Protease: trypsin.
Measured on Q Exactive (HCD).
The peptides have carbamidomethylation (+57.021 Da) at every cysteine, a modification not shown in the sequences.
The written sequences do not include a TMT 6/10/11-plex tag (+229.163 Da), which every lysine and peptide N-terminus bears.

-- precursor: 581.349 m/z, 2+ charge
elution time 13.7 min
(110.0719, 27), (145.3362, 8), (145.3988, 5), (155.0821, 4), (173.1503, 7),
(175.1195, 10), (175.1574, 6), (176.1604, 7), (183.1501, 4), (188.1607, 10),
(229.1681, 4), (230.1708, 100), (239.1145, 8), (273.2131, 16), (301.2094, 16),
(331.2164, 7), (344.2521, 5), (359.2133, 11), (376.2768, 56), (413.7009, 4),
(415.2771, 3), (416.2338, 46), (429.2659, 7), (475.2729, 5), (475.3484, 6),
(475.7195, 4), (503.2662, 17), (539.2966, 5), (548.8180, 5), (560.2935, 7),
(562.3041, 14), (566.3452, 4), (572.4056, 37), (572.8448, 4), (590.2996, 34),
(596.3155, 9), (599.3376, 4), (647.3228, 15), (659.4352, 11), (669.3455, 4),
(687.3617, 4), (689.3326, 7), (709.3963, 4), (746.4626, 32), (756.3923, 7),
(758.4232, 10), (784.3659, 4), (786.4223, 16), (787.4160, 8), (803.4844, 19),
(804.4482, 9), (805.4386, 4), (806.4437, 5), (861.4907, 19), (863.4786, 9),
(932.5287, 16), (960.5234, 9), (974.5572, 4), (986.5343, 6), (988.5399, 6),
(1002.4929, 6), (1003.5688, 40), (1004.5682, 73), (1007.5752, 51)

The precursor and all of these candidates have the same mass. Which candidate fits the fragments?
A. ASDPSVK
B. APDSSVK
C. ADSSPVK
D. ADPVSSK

Answer: C
For the b and y ions, the match counts are 8 for A, 6 for B, 12 for C and 6 for D.

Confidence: 99%
Assigned peaks:
intact tag: 230.1708
y1: 376.2768
b2: 416.2338
y3: 572.4056
b4: 590.2996
y5: 746.4626
y6: 861.4907
b3: 503.2662
a1: 273.2131
b1: 301.2094
b6: 786.4223
a4: 562.3041
y4: 659.4352
a6: 758.4232
y2: 475.3484
a3: 475.2729
parent-17^2: 572.8448
b5: 687.3617
b5-18: 669.3455